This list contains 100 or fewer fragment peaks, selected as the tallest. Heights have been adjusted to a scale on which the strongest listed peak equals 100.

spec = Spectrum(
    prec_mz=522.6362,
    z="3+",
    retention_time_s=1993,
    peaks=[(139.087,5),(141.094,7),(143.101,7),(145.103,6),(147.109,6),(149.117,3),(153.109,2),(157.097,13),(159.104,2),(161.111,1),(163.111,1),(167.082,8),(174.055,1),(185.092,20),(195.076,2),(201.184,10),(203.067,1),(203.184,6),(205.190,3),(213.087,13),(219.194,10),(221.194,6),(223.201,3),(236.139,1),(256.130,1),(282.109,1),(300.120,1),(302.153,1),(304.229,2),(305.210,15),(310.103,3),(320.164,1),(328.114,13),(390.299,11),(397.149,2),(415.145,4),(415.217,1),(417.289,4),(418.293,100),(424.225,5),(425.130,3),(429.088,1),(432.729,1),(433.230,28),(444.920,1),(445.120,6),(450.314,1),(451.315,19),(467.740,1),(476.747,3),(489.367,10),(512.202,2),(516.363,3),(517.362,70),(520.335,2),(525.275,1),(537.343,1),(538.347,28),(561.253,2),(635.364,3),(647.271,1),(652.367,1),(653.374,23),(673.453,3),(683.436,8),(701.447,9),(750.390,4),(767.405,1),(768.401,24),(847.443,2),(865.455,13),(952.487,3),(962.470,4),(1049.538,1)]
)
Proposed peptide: [iTRAQ8plex]-IVPSPDDSK[iTRAQ8plex] - 99%
Calculated monoisotopic mass: 1564.8922 Da; Precursor error: -3.5 ppm; Bonds covered: 8 of 8; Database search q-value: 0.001; Precursor neutral mass: 1564.887 Da
Annotated peaks: 451.32 -> y1 +K[iTRAQ8plex]; 538.35 -> y2 +S; 653.37 -> y3 +D; 768.40 -> y4 +D; 865.46 -> y5 +P; 433.23 -> y5(2+); 952.49 -> y6 +S; 476.75 -> y6(2+); 1049.54 -> y7 +P; 525.28 -> y7(2+); 418.29 -> b1 +[iTRAQ8plex]-I; 517.36 -> b2 +V; 701.45 -> b4 +PS; 520.34 -> y2-H2O; 635.36 -> y3-H2O; 750.39 -> y4-H2O; 847.44 -> y5-H2O; 424.23 -> y5-H2O(2+); 467.74 -> y6-H2O(2+); 683.44 -> b4-H2O; 390.30 -> a1; 489.37 -> a2; 673.45 -> a4; 157.10 -> int. PS-CO; 167.08 -> int. PS-H2O; 185.09 -> int. PS; 203.07 -> int. DS; 213.09 -> int. PD; 282.11 -> int. SPD-H2O; 300.12 -> int. SPD; 328.11 -> int. PDD; 415.15 -> int. SPDD; 512.20 -> int. PSPDD; 305.21 -> cleaved tag

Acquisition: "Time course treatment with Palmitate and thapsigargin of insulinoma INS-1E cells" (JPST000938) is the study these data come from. Sample source (organism): Rattus rattus. Sample conditions: material: INS-1E insulinoma cells; strain: INS-1E. The protease here was trypsin. Spectra were acquired by HCD fragmentation; the instrument was LTQ Orbitrap Velos.